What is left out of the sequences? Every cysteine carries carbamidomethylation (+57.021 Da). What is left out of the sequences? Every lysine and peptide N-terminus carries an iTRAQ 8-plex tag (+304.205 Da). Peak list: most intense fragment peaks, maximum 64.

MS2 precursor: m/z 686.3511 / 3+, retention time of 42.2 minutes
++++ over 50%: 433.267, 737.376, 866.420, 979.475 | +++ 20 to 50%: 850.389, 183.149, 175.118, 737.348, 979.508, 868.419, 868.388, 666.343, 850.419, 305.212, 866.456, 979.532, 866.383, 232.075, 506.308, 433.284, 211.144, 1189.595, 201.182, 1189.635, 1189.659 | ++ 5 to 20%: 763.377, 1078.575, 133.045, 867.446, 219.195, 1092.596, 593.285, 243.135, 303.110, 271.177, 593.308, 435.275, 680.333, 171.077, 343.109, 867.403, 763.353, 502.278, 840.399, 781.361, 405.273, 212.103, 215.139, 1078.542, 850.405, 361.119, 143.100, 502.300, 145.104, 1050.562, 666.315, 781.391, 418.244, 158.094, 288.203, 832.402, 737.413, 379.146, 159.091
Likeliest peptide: QCSTSPLLEACAFLR
Confidence: firm
Other candidates: none
Modified residues: only the fixed ones
Mass error: -3.6 ppm
Matched intensity: 58%
Bonds covered: 14 of 14
Protein match: Lactotransferrin (LTF, A0ABI7ZH21)
Residues the ladder does not order: none
Peak assignments: Imm-C(cam) 133.045 | y_1-NH3 158.094 | y_1 175.118 | internal PL-CO 183.149 | internal PL 211.144 | internal LE-CO 215.139 | internal AC 232.075 | internal LE 243.135 | y_2-NH3 271.177 | y_2 288.203 | internal ACA 303.110 | intact tag 305.212 | internal EAC-H2O 343.109 | internal EAC 361.119 | internal CAF 379.146 | a_1 405.273 | y_3-NH3 418.244 | b_1 433.267 | y_3 435.275 | y_4 506.308 | b_2 593.308 | y_5 666.343 | b_3 680.333 | y_6 737.376 | b_4-H2O 763.377 | b_4 781.391 | b_5-H2O 850.405 | y_7 866.420 | b_5 868.419 | y_8 979.508 | a_7 1050.562 | b_7 1078.542 | y_9 1092.596 | y_10 1189.635

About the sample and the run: Organism(s): Felis catus. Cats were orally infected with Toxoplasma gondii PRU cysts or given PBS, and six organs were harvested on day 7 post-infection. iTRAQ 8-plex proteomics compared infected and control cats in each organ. The peptides result from digestion with trypsin. Instrument of acquisition: TripleTOF 5600.